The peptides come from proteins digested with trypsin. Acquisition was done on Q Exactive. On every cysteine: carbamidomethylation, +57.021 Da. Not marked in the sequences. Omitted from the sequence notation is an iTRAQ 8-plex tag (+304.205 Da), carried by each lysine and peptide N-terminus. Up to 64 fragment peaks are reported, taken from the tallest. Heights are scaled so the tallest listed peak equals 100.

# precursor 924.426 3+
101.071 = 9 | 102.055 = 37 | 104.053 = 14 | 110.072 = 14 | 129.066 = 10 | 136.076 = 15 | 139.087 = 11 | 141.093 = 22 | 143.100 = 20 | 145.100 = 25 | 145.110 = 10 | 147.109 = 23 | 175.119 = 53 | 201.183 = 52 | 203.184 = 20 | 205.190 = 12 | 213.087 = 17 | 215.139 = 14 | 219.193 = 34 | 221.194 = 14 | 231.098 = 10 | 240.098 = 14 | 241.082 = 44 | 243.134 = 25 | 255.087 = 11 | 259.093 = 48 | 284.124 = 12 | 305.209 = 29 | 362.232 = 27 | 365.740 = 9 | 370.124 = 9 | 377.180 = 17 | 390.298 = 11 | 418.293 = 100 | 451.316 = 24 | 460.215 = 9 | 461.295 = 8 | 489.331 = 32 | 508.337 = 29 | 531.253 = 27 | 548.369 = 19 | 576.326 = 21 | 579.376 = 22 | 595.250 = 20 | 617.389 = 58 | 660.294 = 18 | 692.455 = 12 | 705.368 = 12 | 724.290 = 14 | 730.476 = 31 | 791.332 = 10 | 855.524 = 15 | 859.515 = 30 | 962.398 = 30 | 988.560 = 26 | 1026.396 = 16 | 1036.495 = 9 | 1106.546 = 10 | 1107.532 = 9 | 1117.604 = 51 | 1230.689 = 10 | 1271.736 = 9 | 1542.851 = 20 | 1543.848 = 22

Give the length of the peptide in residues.
The peptide is 21 residues long.

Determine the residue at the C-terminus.
R (arginine).

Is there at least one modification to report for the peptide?
Yes, the peptide bears oxidation on M18.

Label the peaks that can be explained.
y1+ +R (175.119), y3+ +SD (377.180), y5+ +AM(+15.99) (595.250), y6+ +E (724.290), y9+ +GNM (1026.396), b1+ +I (418.293), b2+ +A (489.331), b3+ +Q (617.389), b4+ +L (730.476), b5+ +E (859.515), b6+ +E (988.560), b7+ +E (1117.604), b8+ +L (1230.689), y4-CH4SO+ (460.215), y5-CH4SO+ (531.253), y6-CH4SO+ (660.294), y7-CH4SO+ (791.332), y9-CH4SO+ (962.398), a1+ (390.298), immonium Q (101.071), immonium E (102.055), immonium M (104.053)

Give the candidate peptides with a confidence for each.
{"IAQLEEELEEEQGNMEAM(+15.99)SDR": 0.99}
Probably co-isolated: IMNGEADAMSLDGGFVYIAGK (3+, m/z 923.13): y1+ (451.316), y2+ (508.337), y3+ (579.376), y4+ (692.455), y5+ (855.524), b8+ (1106.546)